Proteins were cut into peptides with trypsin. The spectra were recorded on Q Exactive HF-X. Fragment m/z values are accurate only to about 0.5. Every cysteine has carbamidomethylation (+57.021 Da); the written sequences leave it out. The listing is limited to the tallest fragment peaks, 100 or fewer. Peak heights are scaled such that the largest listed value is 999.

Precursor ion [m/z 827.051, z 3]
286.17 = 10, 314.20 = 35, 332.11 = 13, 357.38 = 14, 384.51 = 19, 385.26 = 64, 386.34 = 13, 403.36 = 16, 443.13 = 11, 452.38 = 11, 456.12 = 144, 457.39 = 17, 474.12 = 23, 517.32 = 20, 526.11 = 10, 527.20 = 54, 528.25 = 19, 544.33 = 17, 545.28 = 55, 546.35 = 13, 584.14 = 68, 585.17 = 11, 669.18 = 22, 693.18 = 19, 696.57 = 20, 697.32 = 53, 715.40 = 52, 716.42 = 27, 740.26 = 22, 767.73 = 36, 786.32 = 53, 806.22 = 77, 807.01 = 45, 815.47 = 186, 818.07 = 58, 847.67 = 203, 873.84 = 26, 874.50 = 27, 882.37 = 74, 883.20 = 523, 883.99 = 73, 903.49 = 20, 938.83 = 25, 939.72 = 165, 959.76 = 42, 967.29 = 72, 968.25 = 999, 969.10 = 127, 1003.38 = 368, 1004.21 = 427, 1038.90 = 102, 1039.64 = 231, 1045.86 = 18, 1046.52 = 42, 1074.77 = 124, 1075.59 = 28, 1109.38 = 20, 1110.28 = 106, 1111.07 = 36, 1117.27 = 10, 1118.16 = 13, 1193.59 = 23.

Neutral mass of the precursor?
The neutral mass is 2478.131 Da, from (m/z − 1.00728) × 3.

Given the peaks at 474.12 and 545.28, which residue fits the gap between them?
A gap of 71.16 fits alanine (A), residue mass 71.04.

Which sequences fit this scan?
EMAAAAGIANTAFIDEPFDHMTR
How sure: 99%

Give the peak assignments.
mz,ion
806.22,y6
903.49,y7 +P
847.67,y14^2
883.20,y15^2 +A
939.72,y16^2 +I
968.25,y17^2 +G
1003.38,y18^2 +A
1038.90,y19^2 +A
1074.77,y20^2 +A
1110.28,y21^2 +A
474.12,b5
545.28,b6 +A
786.32,b9 +GIA
314.20,b3-H2O
456.12,b5-H2O
697.32,b8-H2O
882.37,b10-H2O
546.35,b6 iso1

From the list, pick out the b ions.
b5, b6 and b9.

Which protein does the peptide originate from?
Allophycocyanin subunit beta-18 (apcF, O68967, Picosynechococcus sp.), residues 140 to 162.

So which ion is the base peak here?
m/z 968.25 is due to y17^2, that is, the last 17 residues (GIANTAFIDEPFDHMTR), charge 2+.